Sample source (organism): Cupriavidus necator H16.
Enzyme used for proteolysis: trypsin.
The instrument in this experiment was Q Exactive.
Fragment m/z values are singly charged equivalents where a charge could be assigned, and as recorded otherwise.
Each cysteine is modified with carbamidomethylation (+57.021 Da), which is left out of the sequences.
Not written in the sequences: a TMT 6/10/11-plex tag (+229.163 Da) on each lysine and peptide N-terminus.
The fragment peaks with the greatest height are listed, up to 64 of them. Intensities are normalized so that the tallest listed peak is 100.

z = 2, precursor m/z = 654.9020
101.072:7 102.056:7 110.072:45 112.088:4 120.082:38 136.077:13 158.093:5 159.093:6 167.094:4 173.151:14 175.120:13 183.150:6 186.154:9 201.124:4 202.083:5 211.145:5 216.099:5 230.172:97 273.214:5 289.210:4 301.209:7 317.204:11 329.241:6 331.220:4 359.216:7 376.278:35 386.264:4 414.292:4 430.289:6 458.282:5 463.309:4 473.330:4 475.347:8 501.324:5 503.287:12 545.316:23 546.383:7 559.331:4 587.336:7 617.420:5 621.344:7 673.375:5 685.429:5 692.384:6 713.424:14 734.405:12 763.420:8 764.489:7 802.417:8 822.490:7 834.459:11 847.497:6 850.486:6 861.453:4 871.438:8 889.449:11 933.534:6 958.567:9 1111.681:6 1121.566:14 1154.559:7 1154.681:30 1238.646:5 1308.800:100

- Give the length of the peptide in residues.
  8 residues long.

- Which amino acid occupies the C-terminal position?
  Lysine [K].

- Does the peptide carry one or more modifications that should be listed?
  No, there is none to report.

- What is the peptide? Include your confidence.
  SLDFAAVK [confident]

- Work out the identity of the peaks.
  120.082 F immonium, 230.172 whole tag, 289.210 a1, 317.204 b1, 376.278 y1, 430.289 b2, 475.347 y2, 545.316 b3, 546.383 y3, 617.420 y4, 692.384 b4, 763.420 b5, 764.489 y5, 834.459 b6, 933.534 b7, 1308.800 p

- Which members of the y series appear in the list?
  y1, y2, y3, y4 and y5.

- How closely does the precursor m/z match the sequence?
  The error is +3.0 ppm, given a calculated m/z of 654.9000.

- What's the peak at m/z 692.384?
  The ion b4 accounts for m/z 692.384: the first 4 residues (SLDF), charge 1+.